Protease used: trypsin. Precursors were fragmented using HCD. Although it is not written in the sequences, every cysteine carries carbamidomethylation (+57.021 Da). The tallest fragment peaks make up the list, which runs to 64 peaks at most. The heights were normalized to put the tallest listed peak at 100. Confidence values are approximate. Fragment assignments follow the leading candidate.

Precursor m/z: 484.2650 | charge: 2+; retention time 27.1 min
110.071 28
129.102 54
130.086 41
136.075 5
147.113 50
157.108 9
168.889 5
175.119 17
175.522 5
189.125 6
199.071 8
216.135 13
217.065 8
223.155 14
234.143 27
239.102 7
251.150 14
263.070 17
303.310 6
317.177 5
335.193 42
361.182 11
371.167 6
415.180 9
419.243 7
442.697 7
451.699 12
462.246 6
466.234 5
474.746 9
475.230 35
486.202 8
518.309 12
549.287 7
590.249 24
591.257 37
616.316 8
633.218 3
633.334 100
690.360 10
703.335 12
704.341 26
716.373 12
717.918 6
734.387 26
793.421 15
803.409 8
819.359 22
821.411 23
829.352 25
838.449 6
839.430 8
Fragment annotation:
147.113	y1
234.143	y2
335.193	y3
549.287	y5
419.243	b3
518.309	b4
633.334	b5
317.177	b5++
734.387	b6
821.411	b7
129.102	y1-H2O
130.086	y1-NH3
216.135	y2-H2O
793.421	y7-H2O
616.316	b5-NH3
716.373	b6-H2O
803.409	b7-H2O
136.075	imm Y
Suggested sequence: RYVVDTSK, 0.98
Modified residues: none
Calculated mass: 966.5134 Da
Intensity explained: 51%
From protein: Alcohol dehydrogenase 1 (ADH1, P00330)
Protein positions: 341-348
Species: Saccharomyces cerevisiae
Measured neutral mass: 966.515 Da
Peptide ends: one end was not made by the enzyme